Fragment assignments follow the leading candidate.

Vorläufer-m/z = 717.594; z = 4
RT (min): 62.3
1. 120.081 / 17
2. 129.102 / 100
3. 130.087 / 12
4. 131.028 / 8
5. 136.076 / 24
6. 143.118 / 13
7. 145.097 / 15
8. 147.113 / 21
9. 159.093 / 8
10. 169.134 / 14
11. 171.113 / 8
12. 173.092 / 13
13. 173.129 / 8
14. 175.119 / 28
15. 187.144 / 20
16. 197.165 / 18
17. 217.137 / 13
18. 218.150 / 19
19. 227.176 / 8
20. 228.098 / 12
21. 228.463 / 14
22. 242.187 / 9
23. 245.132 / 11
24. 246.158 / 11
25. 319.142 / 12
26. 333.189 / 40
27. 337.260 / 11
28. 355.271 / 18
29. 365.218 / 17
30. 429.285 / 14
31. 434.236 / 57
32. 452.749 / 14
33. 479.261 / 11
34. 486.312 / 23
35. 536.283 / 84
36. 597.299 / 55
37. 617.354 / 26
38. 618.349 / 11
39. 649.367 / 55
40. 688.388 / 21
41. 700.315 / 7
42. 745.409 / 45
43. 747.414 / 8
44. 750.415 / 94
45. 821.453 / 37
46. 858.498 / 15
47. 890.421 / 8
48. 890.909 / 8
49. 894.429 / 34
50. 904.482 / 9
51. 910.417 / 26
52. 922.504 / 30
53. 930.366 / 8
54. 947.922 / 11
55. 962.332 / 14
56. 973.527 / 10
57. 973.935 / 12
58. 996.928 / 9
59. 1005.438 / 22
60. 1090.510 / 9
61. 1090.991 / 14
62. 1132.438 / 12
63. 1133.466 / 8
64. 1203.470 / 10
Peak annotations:
147.113  y1 +K
218.150  y2 +A
365.218  y3 +F
479.261  y4 +N
536.283  y5 +G
649.367  y6 +L
750.415  y7 +T
821.453  y8 +A
922.504  y9 +T
242.187  b2 +KL
355.271  b3 +L
486.312  b4 +M
129.102  y1-H2O
130.087  y1-NH3
904.482  y9-H2O
452.749  y9-H2O(2+)
337.260  b3-H2O
169.134  b3-H2O(2+)
319.142  internal-GNF
120.081  imm. F
136.076  imm. Y
Possible sequences:
1) KLLMM[Oxidation]AGIDDCYTSARGCTATLGNFAK, 0.85
Monoisotopic mass: 2866.3486 Da; Backbone bonds with an ion: 12 of 26; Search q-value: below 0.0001; From protein: Small ribosomal subunit protein uS5 (RPS2, P15880); Location: 212-238

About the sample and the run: Sample from Homo sapiens. Recorded for this sample: strain: HEK-293T; material: nuclear extract; extract: mNeonGreen-Trap immunoprecipitation. Protein cleavage by trypsin. Which instrument and fragmentation? Orbitrap Exploris 480 and HCD.